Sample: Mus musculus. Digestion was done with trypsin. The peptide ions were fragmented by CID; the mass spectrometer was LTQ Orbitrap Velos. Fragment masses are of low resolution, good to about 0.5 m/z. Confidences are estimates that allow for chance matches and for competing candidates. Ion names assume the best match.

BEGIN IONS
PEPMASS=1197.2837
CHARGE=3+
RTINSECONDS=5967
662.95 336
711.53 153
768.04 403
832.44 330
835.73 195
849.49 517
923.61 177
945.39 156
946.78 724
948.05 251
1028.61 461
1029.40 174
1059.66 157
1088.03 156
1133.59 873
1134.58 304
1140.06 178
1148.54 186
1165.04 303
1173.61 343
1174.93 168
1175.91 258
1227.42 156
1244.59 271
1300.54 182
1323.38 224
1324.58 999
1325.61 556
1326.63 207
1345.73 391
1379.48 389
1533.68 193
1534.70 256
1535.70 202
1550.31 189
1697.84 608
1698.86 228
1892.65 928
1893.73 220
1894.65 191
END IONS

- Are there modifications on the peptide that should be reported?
  The answer is yes: a TMT 6/10/11-plex tag on the N-terminus, N-ethylmaleimide on C24 and a TMT 6/10/11-plex tag on K27.

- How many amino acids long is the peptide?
  The peptide is 27 residues long.

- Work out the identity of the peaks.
  y4 (832.44); y5 +I (945.39); y6 +N (1059.66); y8 +AN (1244.59); y9 +T (1345.73); y11 +ST (1533.68); y14 +PDF (1892.65); y14 2+ (946.78); y15 2+ +Y (1028.61); y17 2+ +PL (1133.59); b6 (923.61); b10 (1324.58); b10 2+ (662.95); b11 2+ +P (711.53); b12 +L (1534.70); b12 2+ (768.04); b13 +Y (1697.84); b13 2+ (849.49); b22 2+ (1323.38); b23 2+ +I (1379.48); b25 2+ +C[+125.0477]I (1550.31); y8-NH3 (1227.42); y7 or b19 2+ (1173.61); b10 13C (1325.61); b12 13C (1535.70); b13 13C (1698.86); y14 13C (1893.73)

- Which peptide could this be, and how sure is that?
  [+229.1629]-THTLQLANTDPLYPDFSTTANNIC[+125.0477]IDK[+229.1629] (prob. 0.99)